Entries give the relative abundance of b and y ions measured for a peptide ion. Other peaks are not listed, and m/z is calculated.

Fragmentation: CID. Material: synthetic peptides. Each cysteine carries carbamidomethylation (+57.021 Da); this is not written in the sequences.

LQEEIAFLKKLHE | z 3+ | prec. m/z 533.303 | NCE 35
242.15,"120" [b2];
371.19,"13" [b3];
457.78,"13" [y7++];
493.30,"40" [y8++];
549.84,"27" [y9++];
614.36,"120" [y10++];
654.39,"27" [y5];
678.88,"999" [y11++];
725.92,"120" [b12++];
742.91,"240" [y12++];
767.48,"13" [y6]

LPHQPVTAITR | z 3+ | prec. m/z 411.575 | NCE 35
175.12,"20" [y1];
195.13,"20" [y3++];
211.14,"30" [b2];
230.65,"30" [y4++];
238.63,"10" [b4++];
276.17,"100" [y2];
281.17,"140" [y5++];
287.16,"20" [b5++];
330.71,"30" [y6++];
336.70,"639" [b6++];
348.20,"30" [b3];
379.23,"210" [y7++];
387.22,"100" [b7++];
389.25,"280" [y3];
422.74,"40" [b8++];
443.26,"20" [y8++];
460.29,"280" [y4];
476.26,"70" [b4];
479.28,"70" [b9++];
511.79,"90" [y9++];
529.80,"20" [b10++];
560.32,"250" [y10++];
561.34,"999" [y5];
573.31,"20" [b5];
660.40,"30" [y6];
672.38,"60" [b6];
757.46,"30" [y7]

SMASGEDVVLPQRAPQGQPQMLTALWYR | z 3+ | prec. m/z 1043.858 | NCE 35
524.26,"30" [y3];
637.35,"20" [y4];
639.84,"40" [y10++];
678.24,"20" [b7];
708.38,"20" [y5];
732.38,"10" [y12++];
777.31,"40" [b8];
809.43,"30" [y6];
833.91,"20" [b16++];
844.93,"130" [y14++];
876.38,"60" [b9];
880.45,"40" [y15++];
922.51,"20" [y7];
926.45,"100" [b18++];
958.50,"10" [y16++];
974.98,"10" [b19++];
989.46,"110" [b10];
1022.53,"60" [y17++];
1053.56,"20" [y8];
1071.06,"999" [y18++];
1104.53,"20" [b21++];
1127.60,"440" [y19++];
1161.07,"20" [b22++];
1177.13,"270" [y20++];
1211.60,"20" [b23++];
1214.57,"10" [b12];
1226.67,"50" [y21++];
1278.67,"120" [y10];
1284.18,"80" [y22++];
1303.66,"20" [b25++];
1348.70,"50" [y23++];
1370.67,"30" [b13];
1377.21,"40" [y24++];
1396.70,"30" [b26++];
1420.73,"20" [y25++];
1441.71,"50" [b14];
1478.23,"10" [b27++]

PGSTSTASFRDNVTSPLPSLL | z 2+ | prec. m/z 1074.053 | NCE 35
429.27,"699" [y4];
430.19,"180" [b5];
542.35,"40" [y5];
602.28,"20" [b7];
611.28,"20" [b12++];
639.41,"480" [y6];
660.81,"40" [b13++];
689.31,"20" [b8];
711.34,"40" [b14++];
726.44,"290" [y7];
729.90,"10" [y13++];
754.85,"80" [b15++];
773.42,"20" [y14++];
803.38,"100" [b16++];
808.94,"30" [y15++];
827.49,"190" [y8];
836.38,"50" [b9];
859.92,"649" [b17++];
908.45,"160" [b18++];
926.56,"40" [y9];
951.96,"390" [b19++];
953.50,"10" [y18++];
992.48,"130" [b10];
997.02,"10" [y19++];
1008.51,"949" [b20++];
1025.53,"40" [y20++];
1040.60,"170" [y10];
1107.51,"370" [b11];
1155.63,"20" [y11];
1221.55,"80" [b12];
1311.73,"130" [y12];
1320.62,"559" [b13];
1421.67,"430" [b14];
1458.80,"110" [y13];
1508.70,"539" [b15];
1545.83,"200" [y14];
1605.75,"10" [b16];
1616.86,"60" [y15];
1717.91,"50" [y16];
1718.83,"999" [b17];
1804.94,"30" [y17]

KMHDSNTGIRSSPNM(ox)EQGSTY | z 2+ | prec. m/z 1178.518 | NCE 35
397.20,"48" [b3];
512.23,"714" [b4];
555.24,"79" [y5];
599.26,"32" [b5];
684.28,"79" [y6];
713.30,"79" [b6];
771.85,"32" [y14++];
814.35,"48" [b7];
836.88,"63" [b15++];
871.37,"32" [b8];
901.40,"111" [b16++];
945.36,"32" [y8];
965.43,"317" [b17++];
980.42,"32" [y18++];
984.46,"380" [b9];
993.94,"206" [b18++];
1037.46,"333" [b19++];
1042.41,"412" [y9];
1048.95,"729" [y19++];
1087.98,"412" [b20++];
1114.47,"444" [y20++];
1129.45,"301" [y10];
1140.56,"206" [b10];
1216.48,"79" [y11];
1227.59,"79" [b11];
1314.62,"333" [b12];
1372.58,"190" [y12];
1411.67,"32" [b13];
1485.66,"32" [y13];
1525.72,"95" [b14];
1542.69,"159" [y14];
1643.73,"111" [y15];
1672.75,"48" [b15];
1757.78,"79" [y16];
1801.80,"95" [b16];
1844.81,"999" [y17];
1959.83,"143" [y18]

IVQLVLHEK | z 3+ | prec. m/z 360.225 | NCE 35
213.16,"255" [b2];
263.65,"32" [y4++];
276.16,"11" [y2];
313.19,"21" [y5++];
341.22,"42" [b3];
369.73,"74" [y6++];
413.21,"32" [y3];
433.76,"999" [y7++];
454.30,"32" [b4];
483.29,"627" [y8++];
526.30,"74" [y4];
553.37,"11" [b5];
625.37,"42" [y5];
738.45,"32" [y6]

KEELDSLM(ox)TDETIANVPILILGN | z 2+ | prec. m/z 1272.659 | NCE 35
416.25,"20" [y4];
500.27,"10" [b4];
529.33,"40" [y5];
615.30,"50" [b5];
702.33,"10" [b6];
704.81,"30" [b12++];
739.47,"480" [y7];
815.41,"50" [b7];
838.54,"80" [y8];
903.43,"80" [b16++];
951.95,"20" [b17++];
952.58,"60" [y9];
962.45,"80" [b8];
1008.50,"40" [b18++];
1023.62,"230" [y10];
1063.50,"90" [b9];
1065.04,"150" [b19++];
1121.58,"200" [b20++];
1136.70,"60" [y11];
1178.52,"350" [b10];
1206.63,"80" [b22++];
1237.75,"50" [y12];
1307.57,"110" [b11];
1366.79,"30" [y13];
1408.61,"110" [b12];
1481.82,"20" [y14];
1521.70,"579" [b13];
1582.87,"30" [y15];
1592.74,"200" [b14];
1706.78,"150" [b15];
1729.90,"30" [y16];
1805.85,"999" [b16];
1842.99,"10" [y17];
1930.02,"30" [y18]

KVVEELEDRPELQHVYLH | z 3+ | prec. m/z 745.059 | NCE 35
228.17,"16" [b2];
269.16,"48" [y2];
327.24,"32" [b3];
432.22,"79" [y3];
455.25,"32" [y7++];
456.28,"32" [b4];
531.29,"63" [y4];
549.79,"63" [b9++];
568.30,"95" [y9++];
585.32,"48" [b5];
598.32,"63" [b10++];
646.35,"206" [y10++];
662.84,"63" [b11++];
668.35,"111" [y5];
698.41,"111" [b6];
703.86,"127" [y11++];
719.38,"79" [b12++];
768.38,"63" [y12++];
783.41,"79" [b13++];
796.41,"32" [y6];
824.93,"206" [y13++];
827.45,"95" [b7];
851.94,"222" [b14++];
889.45,"190" [y14++];
901.48,"285" [b15++];
909.49,"48" [y7];
942.48,"95" [b8];
953.97,"270" [y15++];
983.01,"460" [b16++];
1003.50,"936" [y16++];
1038.54,"127" [y8];
1039.55,"999" [b17++];
1053.04,"539" [y17++];
1098.58,"32" [b9];
1135.59,"48" [y9];
1291.69,"16" [y10]

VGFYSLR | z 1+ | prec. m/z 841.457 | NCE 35
288.20,"396" [y2];
304.17,"775" [b3];
375.24,"138" [y3];
467.23,"362" [b4];
538.30,"534" [y4];
554.26,"534" [b5];
667.34,"999" [b6];
685.37,"740" [y5];
742.39,"379" [y6]

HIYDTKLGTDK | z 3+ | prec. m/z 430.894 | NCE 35
147.11,"30" [y1];
251.15,"90" [b2];
331.20,"20" [y6++];
381.72,"999" [y7++];
420.21,"70" [y4];
515.27,"30" [b9++];
520.77,"80" [y9++];
529.24,"569" [b4];
533.29,"210" [y5];
572.79,"80" [b10++];
577.31,"40" [y10++];
630.29,"30" [b5];
758.38,"10" [b6]

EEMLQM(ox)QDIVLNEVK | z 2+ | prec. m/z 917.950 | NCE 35
375.22,"90" [y3];
390.13,"70" [b3];
489.27,"480" [y4];
503.22,"60" [b4];
602.35,"999" [y5];
631.28,"70" [b5];
666.85,"240" [y11++];
701.42,"819" [y6];
723.39,"360" [y12++];
778.31,"90" [b6];
788.91,"639" [y13++];
814.50,"170" [y7];
853.43,"20" [y14++];
906.37,"50" [b7];
929.53,"240" [y8];
1021.40,"60" [b8];
1057.59,"360" [y9];
1134.48,"280" [b9];
1204.62,"629" [y10];
1233.55,"340" [b10];
1332.68,"370" [y11];
1346.63,"200" [b11];
1445.77,"110" [y12];
1460.68,"90" [b12];
1576.81,"20" [y13];
1589.72,"70" [b13];
1688.79,"60" [b14]